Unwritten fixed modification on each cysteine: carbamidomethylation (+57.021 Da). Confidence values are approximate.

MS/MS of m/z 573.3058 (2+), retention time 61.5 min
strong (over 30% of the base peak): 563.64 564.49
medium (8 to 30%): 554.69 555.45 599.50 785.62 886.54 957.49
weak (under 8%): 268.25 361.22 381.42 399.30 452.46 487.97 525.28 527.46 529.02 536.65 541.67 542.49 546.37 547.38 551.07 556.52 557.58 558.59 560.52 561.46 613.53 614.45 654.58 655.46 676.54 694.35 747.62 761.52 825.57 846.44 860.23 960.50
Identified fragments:
m/z 268.25: y2 +SR[Label:13C(6)]
m/z 381.42: y3 +L
m/z 452.46: y4 +A
m/z 599.50: y5 +F
m/z 785.62: y6 +W
m/z 886.54: y7 +T
m/z 957.49: y8 +A
m/z 361.22: b4
m/z 547.38: b5 +W
m/z 694.35: b6 +F
m/z 676.54: b6-H2O
Suggested sequence: TSATWFALSR[Label:13C(6)]
Match probability: 0.99
Calculated mass: 1144.5972 Da | Error: -0.2 ppm | Intensity explained: 23% | Backbone bonds with an ion: 7 of 9 | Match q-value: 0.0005 | Protein: Sodium/potassium-transporting ATPase subunit alpha-1 (Atp1a1, Q8VDN2) | Protein positions: 414-423

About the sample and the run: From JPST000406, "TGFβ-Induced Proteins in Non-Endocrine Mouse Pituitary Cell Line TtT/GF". This one is from Mus musculus. Experimental condition: strain: TtT/GF; material: cultured cells; silac mix: vehicle (light) and SB431542 TGFβ receptor I inhibitor (heavy); fraction: fraction 18. Proteins were proteolysed with trypsin. For these measurements the instrument was LTQ Orbitrap. MS2 resolution: low (0.5 m/z tolerance).